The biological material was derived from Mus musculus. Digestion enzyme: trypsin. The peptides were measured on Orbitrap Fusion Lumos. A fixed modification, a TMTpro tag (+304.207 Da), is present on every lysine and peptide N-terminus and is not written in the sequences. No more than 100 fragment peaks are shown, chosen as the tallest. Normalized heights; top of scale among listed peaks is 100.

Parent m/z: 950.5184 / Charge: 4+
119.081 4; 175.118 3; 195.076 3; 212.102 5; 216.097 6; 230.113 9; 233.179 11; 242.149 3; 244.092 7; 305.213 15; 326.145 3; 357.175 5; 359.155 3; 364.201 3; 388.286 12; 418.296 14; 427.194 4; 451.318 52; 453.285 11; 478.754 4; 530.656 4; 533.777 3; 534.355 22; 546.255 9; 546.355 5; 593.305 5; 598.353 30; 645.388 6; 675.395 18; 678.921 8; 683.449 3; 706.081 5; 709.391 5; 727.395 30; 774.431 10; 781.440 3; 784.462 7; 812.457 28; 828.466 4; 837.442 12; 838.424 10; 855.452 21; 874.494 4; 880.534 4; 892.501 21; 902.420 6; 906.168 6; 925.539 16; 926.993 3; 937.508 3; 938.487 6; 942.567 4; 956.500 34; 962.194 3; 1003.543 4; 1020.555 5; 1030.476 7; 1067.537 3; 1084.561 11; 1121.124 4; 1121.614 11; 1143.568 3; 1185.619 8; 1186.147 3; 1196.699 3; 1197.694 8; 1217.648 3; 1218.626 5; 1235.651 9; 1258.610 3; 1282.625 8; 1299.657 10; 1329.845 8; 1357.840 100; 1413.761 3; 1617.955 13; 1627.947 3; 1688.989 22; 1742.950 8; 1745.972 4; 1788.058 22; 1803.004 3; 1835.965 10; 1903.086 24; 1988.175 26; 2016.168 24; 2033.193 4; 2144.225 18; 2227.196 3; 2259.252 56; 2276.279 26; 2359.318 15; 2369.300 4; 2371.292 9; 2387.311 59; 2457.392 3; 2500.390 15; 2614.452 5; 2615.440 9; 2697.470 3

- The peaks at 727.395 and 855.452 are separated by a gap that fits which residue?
  Spacing 128.057 -> glutamine (Q), residue mass 128.059.

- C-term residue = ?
  Lysine [K].

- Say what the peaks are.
  451.318 = y1 +K; 598.353 = y2 +M(ox); 727.395 = y3 +E; 364.201 = y3++; 855.452 = y4 +Q; 956.500 = y5 +T; 478.754 = y5++; 1084.561 = y6 +Q; 593.305 = y7++ +T; 1299.657 = y8 +N; 418.296 = b1 +L; 546.355 = b2 +Q; 675.395 = b3 +E; 812.457 = b4 +H; 925.539 = b5 +L; 1357.840 = b6 +K; 453.285 = b6+++; 1617.955 = b8 +PY; 1688.989 = b9 +A; 1788.058 = b10 +V; 1903.086 = b11 +D; 2016.168 = b12 +L; 2144.225 = b13 +Q; 2259.252 = b14 +D; 2387.311 = b15 +Q; 2500.390 = b16 +I; 2614.452 = b17 +N; 534.355 = y2-CH4SO; 709.391 = y3-H2O; 837.442 = y4-H2O; 838.424 = y4-NH3; 892.501 = y5-CH4SO; 938.487 = y5-H2O; 1020.555 = y6-CH4SO; 1067.537 = y6-NH3; 533.777 = y6-H2O++; 1235.651 = y8-CH4SO; 1282.625 = y8-NH3; 1121.124 = b14-H2O++; 1121.614 = b14-NH3++; 2369.300 = b15-H2O; 2697.470 = b18-H2O; 1413.761 = b19-NH3++; 784.462 = a4; 1329.845 = a6; 1988.175 = a12; 2359.318 = a15; 212.102 = internal TQ-H2O; 216.097 = internal NT; 230.113 = internal TQ; 242.149 = internal LQ; 244.092 = internal QD; 357.175 = internal DLQ; 359.155 = internal TQE; 546.255 = internal PYAVD; 683.449 = internal HLK; 305.213 = whole tag; 2615.440 = b17 isotope

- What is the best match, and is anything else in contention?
  LQEHLKPYAVDLQDQINTQTQEM(ox)K
Est. probability: 99%

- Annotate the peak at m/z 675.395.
  m/z 675.395, ion b3, the first 3 residues (LQE), charge 1+.

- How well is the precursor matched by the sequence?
  We calculate m/z 950.5184, so the error is 0.0 ppm.